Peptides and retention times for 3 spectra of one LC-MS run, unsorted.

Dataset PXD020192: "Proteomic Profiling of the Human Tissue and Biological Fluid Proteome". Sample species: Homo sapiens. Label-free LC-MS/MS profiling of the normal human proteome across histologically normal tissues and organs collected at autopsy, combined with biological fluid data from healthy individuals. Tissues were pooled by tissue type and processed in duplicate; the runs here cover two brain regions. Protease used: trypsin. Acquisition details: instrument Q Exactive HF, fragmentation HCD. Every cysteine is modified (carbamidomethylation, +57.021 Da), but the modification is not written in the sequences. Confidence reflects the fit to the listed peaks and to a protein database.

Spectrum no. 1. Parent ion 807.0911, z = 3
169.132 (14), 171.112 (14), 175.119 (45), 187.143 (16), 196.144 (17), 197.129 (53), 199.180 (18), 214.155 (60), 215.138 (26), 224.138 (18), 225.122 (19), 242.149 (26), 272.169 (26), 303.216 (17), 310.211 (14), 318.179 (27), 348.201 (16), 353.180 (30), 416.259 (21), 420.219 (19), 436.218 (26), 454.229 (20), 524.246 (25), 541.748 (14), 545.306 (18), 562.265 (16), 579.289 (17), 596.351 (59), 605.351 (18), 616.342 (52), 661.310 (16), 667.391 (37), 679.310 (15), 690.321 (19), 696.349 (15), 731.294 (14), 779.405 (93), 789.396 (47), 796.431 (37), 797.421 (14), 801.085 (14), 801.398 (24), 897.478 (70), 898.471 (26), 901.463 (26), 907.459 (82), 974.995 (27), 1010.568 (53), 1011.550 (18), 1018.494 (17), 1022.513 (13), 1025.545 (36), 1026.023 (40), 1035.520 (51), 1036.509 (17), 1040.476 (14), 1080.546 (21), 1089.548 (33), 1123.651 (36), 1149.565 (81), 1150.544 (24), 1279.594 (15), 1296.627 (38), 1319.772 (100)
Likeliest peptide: QLQTFSEEHPVLLTEAPLNPR
Probability: 99%
Close rivals: -
Assigned peaks: 169.13 = PV-CO internal, 175.12 = y1, 187.14 = LT-CO internal, 197.13 = PV internal, 214.16 = a2, 215.14 = LT internal, 224.14 = b2-H2O, 225.12 = b2-NH3, 242.15 = b2, 272.17 = y2, 310.21 = PVL internal, 353.18 = b3-NH3, 454.23 = b4-NH3, 541.75 = b9-H2O++, 596.35 = y5, 667.39 = y6, 696.35 = b12-H2O++, 779.41 = y7-NH3, 796.43 = y7, 801.09 = precursor-H2O+++, 897.48 = y8, 901.46 = y16++, 975.00 = y17++, 1010.57 = y9, 1025.55 = y18++, 1080.55 = y19-H2O++, 1089.55 = y19++, 1123.65 = y10, 1279.59 = b11-NH3, 1296.63 = b11, 1319.77 = y12
tR = 69.0 min

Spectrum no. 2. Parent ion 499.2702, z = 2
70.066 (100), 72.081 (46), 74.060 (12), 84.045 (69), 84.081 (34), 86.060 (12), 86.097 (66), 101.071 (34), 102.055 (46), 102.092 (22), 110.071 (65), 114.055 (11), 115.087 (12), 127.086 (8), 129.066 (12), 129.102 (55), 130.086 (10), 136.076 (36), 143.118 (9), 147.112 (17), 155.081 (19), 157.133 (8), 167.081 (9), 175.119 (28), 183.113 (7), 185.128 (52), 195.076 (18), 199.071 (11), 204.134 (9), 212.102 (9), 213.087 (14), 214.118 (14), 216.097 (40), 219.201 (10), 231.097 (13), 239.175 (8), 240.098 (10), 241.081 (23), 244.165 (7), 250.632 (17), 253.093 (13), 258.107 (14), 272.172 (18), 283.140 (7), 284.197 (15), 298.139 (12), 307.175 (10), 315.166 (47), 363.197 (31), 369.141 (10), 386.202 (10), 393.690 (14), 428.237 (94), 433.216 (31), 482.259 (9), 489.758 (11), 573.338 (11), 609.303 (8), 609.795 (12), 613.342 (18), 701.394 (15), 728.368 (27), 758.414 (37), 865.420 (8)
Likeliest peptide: AAPGGAGGLAAGK
Probability: 90%
Close rivals: -
Assigned peaks: 70.07 = Imm-P, 84.08 = Imm-K-NH3, 86.10 = Imm-L/I, 115.09 = a2, 129.10 = y1-H2O, 130.09 = y1-NH3, 147.11 = y1, 204.13 = y2, 212.10 = PGG internal, 283.14 = APGG internal, 428.24 = y11++, 573.34 = y7, 701.39 = y9, 758.41 = y10
tR = 18.3 min

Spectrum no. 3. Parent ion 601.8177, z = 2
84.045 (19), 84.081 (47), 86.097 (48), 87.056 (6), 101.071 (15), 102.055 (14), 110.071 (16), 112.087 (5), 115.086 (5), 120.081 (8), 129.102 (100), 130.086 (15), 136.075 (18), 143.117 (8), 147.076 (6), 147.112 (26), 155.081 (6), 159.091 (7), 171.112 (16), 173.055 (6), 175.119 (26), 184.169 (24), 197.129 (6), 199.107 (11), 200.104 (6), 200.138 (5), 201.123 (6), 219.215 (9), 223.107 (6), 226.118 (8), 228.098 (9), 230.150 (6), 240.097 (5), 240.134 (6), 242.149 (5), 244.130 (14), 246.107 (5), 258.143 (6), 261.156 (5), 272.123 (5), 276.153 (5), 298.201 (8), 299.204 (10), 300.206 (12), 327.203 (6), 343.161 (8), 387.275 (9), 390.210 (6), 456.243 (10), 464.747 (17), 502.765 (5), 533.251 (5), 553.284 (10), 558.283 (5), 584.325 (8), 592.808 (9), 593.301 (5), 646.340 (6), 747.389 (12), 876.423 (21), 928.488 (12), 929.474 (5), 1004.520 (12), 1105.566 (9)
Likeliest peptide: PTKETIEQEK
Probability: 99%
Close rivals: -
Assigned peaks: 84.05 = Imm-E-H2O, 84.08 = Imm-K-NH3, 86.10 = Imm-L/I, 101.07 = Imm-Q, 102.06 = Imm-E, 129.10 = y1-H2O, 130.09 = y1-NH3, 147.11 = y1, 171.11 = a2, 199.11 = b2, 258.14 = y2-H2O, 276.15 = y2, 299.20 = a3, 327.20 = b3, 456.24 = b4, 502.77 = y8++, 533.25 = y4, 553.28 = y9++, 592.81 = precursor-H2O++, 593.30 = precursor-NH3++, 646.34 = y5, 747.39 = y6, 876.42 = y7, 1004.52 = y8, 1105.57 = y9
tR = 29.3 min